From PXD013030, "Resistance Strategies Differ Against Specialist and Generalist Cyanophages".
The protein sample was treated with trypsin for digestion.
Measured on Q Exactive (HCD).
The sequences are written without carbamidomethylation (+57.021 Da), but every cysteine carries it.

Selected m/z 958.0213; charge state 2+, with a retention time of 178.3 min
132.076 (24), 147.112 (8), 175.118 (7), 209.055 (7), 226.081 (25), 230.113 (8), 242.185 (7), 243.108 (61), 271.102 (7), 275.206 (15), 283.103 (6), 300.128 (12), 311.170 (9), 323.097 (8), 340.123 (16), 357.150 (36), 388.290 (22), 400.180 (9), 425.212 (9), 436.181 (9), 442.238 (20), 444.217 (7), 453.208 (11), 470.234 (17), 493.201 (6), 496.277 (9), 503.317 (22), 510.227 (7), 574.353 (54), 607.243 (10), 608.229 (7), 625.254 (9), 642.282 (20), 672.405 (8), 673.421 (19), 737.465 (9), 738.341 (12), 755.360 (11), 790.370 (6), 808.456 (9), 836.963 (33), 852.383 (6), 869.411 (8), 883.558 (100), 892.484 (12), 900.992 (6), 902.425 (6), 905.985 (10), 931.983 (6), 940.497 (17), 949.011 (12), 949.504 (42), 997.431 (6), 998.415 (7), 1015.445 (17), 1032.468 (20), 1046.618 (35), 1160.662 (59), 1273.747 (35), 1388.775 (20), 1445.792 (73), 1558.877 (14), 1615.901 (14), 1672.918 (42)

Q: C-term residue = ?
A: Lysine [K].

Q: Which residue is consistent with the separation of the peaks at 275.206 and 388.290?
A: The spacing of 113.084 matches leucine or isoleucine (L/I), whose residue mass is 113.084.

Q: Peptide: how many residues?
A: 18 residues.

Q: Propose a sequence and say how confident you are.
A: NQGGLGDINYPLVADLKK
Confidence: almost certain, 99%
Lower-ranked matches: none

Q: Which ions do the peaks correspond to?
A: 883.558 y8 | 1445.792 y13 | 243.108 b2 | 1160.662 y10 | 574.353 y5 | 1672.918 y16 | 949.504 parent-NH3^2 | 357.150 b4 | 1046.618 y9 | 1273.747 y11 | 836.963 y16^2 | 226.081 b2-NH3 | 388.290 y3 | 503.317 y4 | 1032.468 b10 | 642.282 b7 | 1388.775 y12 | 442.238 a5 | 673.421 y6 | 1015.445 b10-NH3 | 470.234 b5 | 340.123 b4-NH3 | 275.206 y2 | 1615.901 y15 | 1558.877 y14 | 300.128 b3 | 892.484 y17-NH3^2 | 738.341 b8-NH3 | 949.011 parent-H2O^2 | 453.208 b5-NH3 | 755.360 b8 | 808.456 y15^2 | 496.277 int PLVAD | 625.254 b7-NH3 | 400.180 int GDIN | 869.411 b9 | 147.112 y1 | 510.227 b6-NH3 | 242.185 int LK | 283.103 b3-NH3 | 852.383 b9-NH3 | 900.992 y17^2

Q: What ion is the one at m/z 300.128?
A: At m/z 300.128 the ion is b3, which denotes the first 3 residues (NQG), charge 1+.